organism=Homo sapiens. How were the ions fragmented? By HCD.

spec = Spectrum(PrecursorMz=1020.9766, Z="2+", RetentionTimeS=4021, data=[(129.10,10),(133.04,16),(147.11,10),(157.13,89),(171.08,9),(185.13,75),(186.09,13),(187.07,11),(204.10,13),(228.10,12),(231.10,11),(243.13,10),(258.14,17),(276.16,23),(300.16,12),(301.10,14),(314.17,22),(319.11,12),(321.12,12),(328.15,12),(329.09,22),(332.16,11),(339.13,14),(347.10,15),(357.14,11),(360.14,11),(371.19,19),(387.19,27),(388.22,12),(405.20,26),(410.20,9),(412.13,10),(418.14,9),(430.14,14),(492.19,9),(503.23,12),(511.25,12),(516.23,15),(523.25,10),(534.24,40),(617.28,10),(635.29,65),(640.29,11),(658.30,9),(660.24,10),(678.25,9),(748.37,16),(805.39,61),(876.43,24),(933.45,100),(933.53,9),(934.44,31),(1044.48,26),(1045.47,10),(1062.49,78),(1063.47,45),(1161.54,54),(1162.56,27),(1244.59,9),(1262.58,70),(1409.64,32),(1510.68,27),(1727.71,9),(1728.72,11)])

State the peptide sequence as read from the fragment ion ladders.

At charge 2+, a precursor m/z of 1020.9766 gives a neutral mass of 2039.939 Da.

y ladder as read from the C-terminus, with water plus a proton (19.018) as the base:
y1 147.11: +128.09 = K
y2 276.16: +129.05 = maybe E
y3 405.20: +129.04 = E
y4 534.24: +129.04 = E
y5 635.29: +101.05 = T
y6 748.37: +113.08 = L/I
y7 805.39: +57.02 = G
y8 876.43: +71.04 = A
y9 933.45: +57.02 = G
y10 1062.49: +129.04 = E
The last y ion falls 978.46 short of MH+, which corresponds to a gap, left open

Series: b; read from: N-terminus; start: a proton (1.007):
b2 185.13: +184.12 = possibly A + L/I
b3 314.17: +129.04 = E
b4 371.19: +57.02 = G

Given the precursor mass, the b ion at 371.19 and the y ion at 1062.49 break bonds that are 608.27 apart: a gap, left open

Together the steps give [184.12]EG[608.27]EGAGLTEE[129.05]K, with each open stretch written as its mass. L is written for L/I.

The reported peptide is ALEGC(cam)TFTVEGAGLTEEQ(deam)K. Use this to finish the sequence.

184.12 = AL (calculated 184.121)
608.27 = C(cam)TFTV (calculated 608.263)
129.05 = Q(deam) (calculated 129.043)
Total: 2039.936 Da calculated, 2039.939 Da from the precursor.

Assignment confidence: very strong
Explained peaks:
- 147.11: y1
- 276.16: y2
- 405.20: y3
- 534.24: y4
- 635.29: y5
- 748.37: y6
- 805.39: y7
- 876.43: y8
- 933.45: y9
- 1062.49: y10
- 185.13: b2
- 314.17: b3
- 371.19: b4
- 129.10: y1-H2O
- 258.14: y2-H2O
- 387.19: y3-H2O
- 516.23: y4-H2O
- 617.28: y5-H2O
- 1044.48: y10-H2O
- 1045.47: y10-NH3
- 1244.59: y12-H2O
- 157.13: a2
- 186.09: int GAG
- 187.07: int EG
- 231.10: int TE
- 243.13: int LE
- 300.16: int LEG
- 301.10: int GC(cam)T-H2O
- 319.11: int GC(cam)T
- 329.09: int EGC(cam)-H2O
- 347.10: int EGC(cam)
- 360.14: int TEE
- 133.04: C(cam) immonium